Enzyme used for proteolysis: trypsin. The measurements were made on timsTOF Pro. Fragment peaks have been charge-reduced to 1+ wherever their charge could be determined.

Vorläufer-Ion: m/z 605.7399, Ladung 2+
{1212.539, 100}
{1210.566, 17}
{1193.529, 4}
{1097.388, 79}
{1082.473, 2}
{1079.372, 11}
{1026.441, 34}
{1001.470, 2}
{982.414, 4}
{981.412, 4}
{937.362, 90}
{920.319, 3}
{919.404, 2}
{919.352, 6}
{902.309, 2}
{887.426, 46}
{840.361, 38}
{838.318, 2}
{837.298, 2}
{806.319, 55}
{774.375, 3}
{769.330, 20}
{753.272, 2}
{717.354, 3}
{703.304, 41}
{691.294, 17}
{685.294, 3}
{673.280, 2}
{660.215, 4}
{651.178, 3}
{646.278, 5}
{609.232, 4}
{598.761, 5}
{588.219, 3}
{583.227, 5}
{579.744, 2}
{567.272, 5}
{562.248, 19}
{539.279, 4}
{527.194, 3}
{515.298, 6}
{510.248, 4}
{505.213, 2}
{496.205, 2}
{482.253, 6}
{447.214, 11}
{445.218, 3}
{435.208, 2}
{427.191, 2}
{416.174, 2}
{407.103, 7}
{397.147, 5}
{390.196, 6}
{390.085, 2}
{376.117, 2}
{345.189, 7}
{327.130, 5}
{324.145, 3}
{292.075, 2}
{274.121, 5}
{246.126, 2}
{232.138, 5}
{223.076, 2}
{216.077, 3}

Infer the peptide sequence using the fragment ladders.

The uncharged mass of the precursor at m/z 605.7399 (2+) is 1209.465 Da.

y-ion series, C-terminus onward, starting at 19.018 (water plus a proton):
y(n) 390.196: +371.178 = an unresolved gap
y(n) 447.214: +57.018 = G
y(n) 562.248: +115.034 = D
y(n) 691.294: +129.046 = E
y(n) 806.319: +115.025 = D
y(n) 937.362: +131.043 = M
y(n) 1097.388: +160.026 = C(+57.02)
Gap from the last y ion to MH+: 113.08 = L/I

Result: LC(cam)MDEDG(371.178 Da), incomplete where a mass is shown. Mass does not tell L from I, so L stands for either.

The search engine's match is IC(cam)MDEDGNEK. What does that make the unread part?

Gap 371.178 -> NEK (371.180)
The whole peptide comes to 1209.464 Da, against 1209.465 measured.

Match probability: 0.99
What each peak is:
* 246.126 = a2
* 274.121 = b2
* 376.117 = int MDE
* 390.196 = y3
* 447.214 = y4
* 562.248 = y5
* 673.280 = y6-H2O
* 691.294 = y6
* 806.319 = y7
* 919.352 = y8-H2O
* 920.319 = y8-NH3
* 937.362 = y8
* 1079.372 = y9-H2O
* 1097.388 = y9